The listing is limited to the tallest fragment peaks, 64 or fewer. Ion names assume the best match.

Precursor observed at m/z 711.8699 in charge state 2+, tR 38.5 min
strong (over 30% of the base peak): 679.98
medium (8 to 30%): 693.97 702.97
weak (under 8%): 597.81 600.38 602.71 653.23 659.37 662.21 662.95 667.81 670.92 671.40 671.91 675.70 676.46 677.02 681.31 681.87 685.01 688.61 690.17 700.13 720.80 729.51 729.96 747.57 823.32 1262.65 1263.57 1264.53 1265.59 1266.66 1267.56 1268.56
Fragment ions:
| m/z | ion |
|---|---|
| 702.97 | precursor-H2O(2+) |
First choice: [+304.2071]-NEM[+15.9949]QPGTGIR
Estimated probability: 0.60
Could also be: none of these, 0.40

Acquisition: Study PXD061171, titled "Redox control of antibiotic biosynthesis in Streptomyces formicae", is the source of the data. The sample derives from Streptomyces formicae. Digestion of the proteins employed trypsin. Recorded with CID fragmentation (instrument: Orbitrap Eclipse). MS2 resolution: low (0.5 m/z tolerance).